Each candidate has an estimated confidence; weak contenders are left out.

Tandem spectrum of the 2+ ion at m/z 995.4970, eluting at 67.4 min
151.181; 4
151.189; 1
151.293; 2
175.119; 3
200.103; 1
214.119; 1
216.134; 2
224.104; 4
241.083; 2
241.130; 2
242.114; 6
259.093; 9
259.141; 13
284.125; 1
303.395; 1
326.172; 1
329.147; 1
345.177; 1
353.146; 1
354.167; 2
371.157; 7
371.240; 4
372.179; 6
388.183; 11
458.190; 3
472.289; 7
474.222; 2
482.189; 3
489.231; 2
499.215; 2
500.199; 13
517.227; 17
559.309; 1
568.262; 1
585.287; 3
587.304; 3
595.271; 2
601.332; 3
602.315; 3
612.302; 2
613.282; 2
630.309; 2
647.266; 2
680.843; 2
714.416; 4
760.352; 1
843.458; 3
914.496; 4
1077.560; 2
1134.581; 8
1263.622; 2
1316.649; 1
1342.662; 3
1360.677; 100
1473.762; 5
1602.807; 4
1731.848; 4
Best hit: SK[Carbamyl]EEIPEGYAEIETPVR (highly likely, 85%); alternatively something unlisted (less likely, 15%)
Mass error: +5.2 ppm | Matched intensity: 86% | Residues the ladder does not order: S1-K2, P15-V16
What each peak is: y(12) (1360.677), b(4) (517.227), b(4)-NH3 (500.199), b(2) (259.141), b(3) (388.183), int(EE) (259.093), y(10) (1134.581), b(3)-NH3 (371.157), y(4) (472.289), b(2)-NH3 (242.114), int(EEI) (372.179), y(13) (1473.762), y(6) (714.416), y(8) (914.496), y(3) (371.240), y(15) (1731.848), y(14) (1602.807), y(5) (601.332), a(5) (602.315), y(7) (843.458), y(1) (175.119), y(12)-H2O (1342.662), b(5)-NH3 (613.282), int(EEI-H2O) (354.167), y(12) 2+ (680.843), b(5) (630.309), y(9) (1077.560), int(EE-H2O) (241.083), y(11) (1263.622), int(PEGYAE) (647.266), b(4)-H2O (499.215), b(2)-H2O (241.130), b(5)-H2O (612.302), a(4) (489.231), int(PEG) (284.125)

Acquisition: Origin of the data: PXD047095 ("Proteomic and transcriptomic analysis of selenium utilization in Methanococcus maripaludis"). The sample derives from Methanococcus maripaludis. Sample conditions: strain: JJ (DSM 2067); genome: CP026606; material: cells; medium: McSe medium. The enzyme used for digestion was trypsin. Acquisition details: instrument Q Exactive, fragmentation HCD.